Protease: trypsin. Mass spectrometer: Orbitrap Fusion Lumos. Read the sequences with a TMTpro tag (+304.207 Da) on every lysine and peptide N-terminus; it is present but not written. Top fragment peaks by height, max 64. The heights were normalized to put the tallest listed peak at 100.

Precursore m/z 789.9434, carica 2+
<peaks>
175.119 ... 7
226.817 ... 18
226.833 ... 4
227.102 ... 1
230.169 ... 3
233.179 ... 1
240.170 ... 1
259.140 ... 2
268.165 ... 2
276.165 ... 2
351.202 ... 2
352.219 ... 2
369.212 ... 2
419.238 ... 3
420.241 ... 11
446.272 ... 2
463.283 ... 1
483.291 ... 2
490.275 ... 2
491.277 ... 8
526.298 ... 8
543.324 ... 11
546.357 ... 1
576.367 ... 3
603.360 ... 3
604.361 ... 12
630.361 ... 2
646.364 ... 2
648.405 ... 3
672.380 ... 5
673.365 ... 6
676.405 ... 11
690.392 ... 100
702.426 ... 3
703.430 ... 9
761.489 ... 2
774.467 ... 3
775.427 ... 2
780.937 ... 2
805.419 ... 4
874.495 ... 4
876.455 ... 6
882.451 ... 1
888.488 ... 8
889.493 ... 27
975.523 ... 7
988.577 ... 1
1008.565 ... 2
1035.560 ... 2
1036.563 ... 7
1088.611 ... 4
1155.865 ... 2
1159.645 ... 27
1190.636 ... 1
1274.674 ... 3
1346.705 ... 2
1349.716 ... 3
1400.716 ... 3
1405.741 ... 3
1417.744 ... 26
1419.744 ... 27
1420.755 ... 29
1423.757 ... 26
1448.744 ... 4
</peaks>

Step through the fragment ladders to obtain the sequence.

The precursor's neutral mass is 1577.872 Da, given m/z 789.9434 and charge 2+.

y series, read from the C-terminus, beginning at water plus a proton (19.018):
y1 175.119: +156.101 = R
y2 276.165: +101.046 = T
y4 446.272: +170.107 = a gap that could be A + V, or G + L/I
y5 543.324: +97.052 = P
y6 690.392: +147.068 = F
y7 805.419: +115.027 = D
y8 876.455: +71.036 = A
y9 975.523: +99.068 = V
y10 1088.611: +113.088 = L/I
y11 1159.645: +71.034 = A
Gap from the last y ion to MH+: 419.23 = D with the terminal +304.21

b ions, from the N-terminus, starting at a proton (1.007):
b1 420.241: +419.234 = D with the terminal +304.21
b2 491.277: +71.036 = A
b3 604.361: +113.084 = L/I
b4 703.430: +99.069 = V
b5 774.467: +71.037 = A
b6 889.493: +115.026 = D
b7 1036.563: +147.070 = F
b9 1190.636: +154.073 = a gap that could be G + P
Mass difference, last b ion to MH+ minus H2O: 370.23 = a stretch that the mass alone does not identify

From b 1190.636, y 446.272 and the neutral mass: 57.02 = G
From b 1190.636, y 276.165 and the neutral mass: 113.09 = L/I

The peptide that matches is DALVADFPGLTR, with a calculated mass of 1577.874 Da. Caveat: nothing in these steps tells L from I.

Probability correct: 0.99
Identified fragments:
175.119 y1
259.140 y2-NH3
268.165 internal-PGL
276.165 y2
369.212 internal-PGLT
420.241 b1
446.272 y4
463.283 a2
491.277 b2
526.298 y5-NH3
543.324 y5
576.367 a3
604.361 b3
672.380 y6-H2O
673.365 y6-NH3
690.392 y6
703.430 b4
774.467 b5
780.937 parent-H2O²⁺
805.419 y7
876.455 y8
889.493 b6
975.523 y9
1008.565 a7
1036.563 b7
1088.611 y10
1159.645 y11
1190.636 b9